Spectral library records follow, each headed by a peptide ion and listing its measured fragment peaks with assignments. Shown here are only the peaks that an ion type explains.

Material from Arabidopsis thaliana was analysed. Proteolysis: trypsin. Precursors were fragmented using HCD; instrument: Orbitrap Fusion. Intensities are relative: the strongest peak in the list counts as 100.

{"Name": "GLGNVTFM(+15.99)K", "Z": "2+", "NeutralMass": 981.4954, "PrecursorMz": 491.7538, "data": [[84.081,3,"immonium K-NH3"],[86.096,38,"immonium L/I"],[120.080,4,"immonium F"],[129.102,15,"y1-H2O"],[130.086,3,"y1-NH3"],[143.118,100,"a2"],[147.112,7,"y1"],[171.113,25,"b2"],[172.072,9,"int. GN"],[228.134,4,"b3"],[230.150,5,"y2-CH4SO"],[271.141,3,"int. GNV"],[276.138,3,"y2-H2O"],[294.149,16,"y2"],[295.111,3,"int. FM(+15.99)"],[342.176,3,"b4"],[372.189,2,"int. GNVT"],[377.219,6,"y3-CH4SO"],[441.218,13,"y3"],[478.267,17,"y4-CH4SO"],[542.266,26,"y4"],[577.334,7,"y5-CH4SO"],[641.334,9,"y5"],[691.373,4,"y6-CH4SO"],[748.399,31,"y7-CH4SO"],[755.368,4,"y6"],[794.385,3,"y7-H2O"],[795.368,4,"y7-NH3"],[812.401,31,"y7"]]}
Estimated confidence: 0.99

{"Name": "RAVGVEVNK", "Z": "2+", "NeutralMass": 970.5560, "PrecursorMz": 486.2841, "data": [[84.080,39,"immonium K-NH3"],[87.054,18,"immonium N"],[101.107,3,"immonium K"],[102.054,11,"immonium E"],[129.101,100,"y1-H2O"],[130.085,26,"y1-NH3"],[147.112,37,"y1"],[243.146,5,"y2-H2O"],[244.128,31,"y2-NH3"],[261.154,44,"y2"],[327.211,5,"b3"],[360.222,11,"y3"],[384.234,9,"b4"],[483.302,27,"b5"],[584.351,16,"a6"],[612.345,80,"b6"],[683.416,13,"a7"],[711.414,21,"b7"],[825.462,9,"b8"]]}
Estimated confidence: 0.99